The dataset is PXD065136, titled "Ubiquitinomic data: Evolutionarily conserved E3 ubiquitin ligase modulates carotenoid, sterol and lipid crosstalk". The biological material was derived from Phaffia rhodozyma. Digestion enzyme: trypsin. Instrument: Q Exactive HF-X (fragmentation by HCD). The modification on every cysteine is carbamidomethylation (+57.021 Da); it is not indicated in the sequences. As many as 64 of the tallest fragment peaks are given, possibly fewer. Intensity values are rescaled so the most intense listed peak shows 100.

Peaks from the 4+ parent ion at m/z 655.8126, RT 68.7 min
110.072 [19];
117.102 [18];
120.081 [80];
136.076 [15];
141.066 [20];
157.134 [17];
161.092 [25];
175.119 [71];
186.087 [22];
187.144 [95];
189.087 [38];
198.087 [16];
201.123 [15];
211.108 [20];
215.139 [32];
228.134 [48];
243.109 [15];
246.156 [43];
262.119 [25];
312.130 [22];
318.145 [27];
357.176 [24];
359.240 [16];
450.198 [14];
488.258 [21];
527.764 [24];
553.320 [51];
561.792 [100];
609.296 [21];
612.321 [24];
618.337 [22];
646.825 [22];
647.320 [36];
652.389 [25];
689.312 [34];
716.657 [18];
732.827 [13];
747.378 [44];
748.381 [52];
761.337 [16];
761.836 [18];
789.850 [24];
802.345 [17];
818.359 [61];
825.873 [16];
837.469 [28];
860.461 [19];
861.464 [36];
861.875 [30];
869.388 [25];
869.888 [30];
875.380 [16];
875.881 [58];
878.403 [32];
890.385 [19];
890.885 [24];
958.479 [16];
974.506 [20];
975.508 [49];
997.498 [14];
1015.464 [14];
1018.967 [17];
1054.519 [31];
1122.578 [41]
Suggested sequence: VQEVQGK[GG]SCLTNFHGMDITADR
Confidence: good
Elemental formula: C108H174N34O38S2
Calculated monoisotopic mass: 2619.2170 Da
Matched intensity: 23%
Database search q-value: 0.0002
Species: Phaffia rhodozyma
Neutral mass: 2619.221 Da
Order taken from the database: V1-Q2, V4-Q5, G6-K7, C9-L10, T11-F13, G15-D21
What each peak is: {"imm H": 110.072, "imm F": 120.081, "y1": 175.119, "b2-NH3": 211.108, "b2": 228.134, "b3": 357.176, "y12 2+": 689.312, "y14 2+": 825.873, "y15 2+": 869.388, "y15 2+ isotope": 869.888, "y8": 878.403, "y9": 1015.464, "y17 2+": 1018.967}
Apparently also in the isolation window: GGAGSGGGSCYGCGQVGHLAR, 3+, precursor 655.62. Ions: b3 186.087, b4 243.109, y2 246.156, y3 359.240, y5 553.320, y6 652.389, y8 837.469, y9 997.498, y10 1054.519